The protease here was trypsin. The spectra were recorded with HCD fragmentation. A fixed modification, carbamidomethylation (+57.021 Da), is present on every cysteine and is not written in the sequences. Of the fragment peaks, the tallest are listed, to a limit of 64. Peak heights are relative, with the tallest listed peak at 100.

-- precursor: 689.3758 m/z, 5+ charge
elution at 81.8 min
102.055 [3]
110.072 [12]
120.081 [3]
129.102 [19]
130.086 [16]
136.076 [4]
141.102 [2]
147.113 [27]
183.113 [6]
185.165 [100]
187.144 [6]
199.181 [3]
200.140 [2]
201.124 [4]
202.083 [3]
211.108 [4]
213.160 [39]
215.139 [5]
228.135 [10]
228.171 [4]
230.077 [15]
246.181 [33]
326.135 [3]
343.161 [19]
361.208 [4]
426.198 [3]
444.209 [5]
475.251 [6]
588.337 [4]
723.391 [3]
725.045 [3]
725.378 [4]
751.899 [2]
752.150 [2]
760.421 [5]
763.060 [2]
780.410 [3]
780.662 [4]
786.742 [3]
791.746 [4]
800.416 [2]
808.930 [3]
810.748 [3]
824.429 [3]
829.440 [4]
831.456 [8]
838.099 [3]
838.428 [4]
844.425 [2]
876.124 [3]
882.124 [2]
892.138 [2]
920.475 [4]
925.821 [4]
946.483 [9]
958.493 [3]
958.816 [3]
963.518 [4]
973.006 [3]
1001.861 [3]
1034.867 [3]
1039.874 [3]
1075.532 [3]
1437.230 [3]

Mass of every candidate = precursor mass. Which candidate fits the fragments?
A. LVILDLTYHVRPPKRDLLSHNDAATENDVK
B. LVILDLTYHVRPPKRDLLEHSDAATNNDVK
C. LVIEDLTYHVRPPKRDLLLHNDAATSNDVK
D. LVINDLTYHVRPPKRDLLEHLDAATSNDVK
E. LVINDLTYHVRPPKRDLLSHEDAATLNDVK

(E)
How many b and y ions match? 7 for A, 7 for B, 7 for C, 10 for D and 15 for E.

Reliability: secure
Marked peaks: y(1) (147.113); y(2) (246.181); y(3) (361.208); y(4) (475.251); y(5) (588.337); y(7) (760.421); y(8) (831.456); y(9) (946.483); y(10) (1075.532); y(23)^3+ (892.138); y(24)^3+ (925.821); y(25)^3+ (963.518); y(26)^3+ (1001.861); y(27)^3+ (1039.874); b(2) (213.160); y(1)-H2O (129.102); y(1)-NH3 (130.086); y(2)-H2O (228.171); a(2) (185.165); int. LS-H2O (183.113); int. LT-CO (187.144); int. IN-CO (200.140); int. LS (201.124); int. ND-CO (202.083); int. LT (215.139); int. IN (228.135); int. ND (230.077); int. IND (343.161); int. NDLT (444.209); E immonium (102.055); H immonium (110.072); Y immonium (136.076)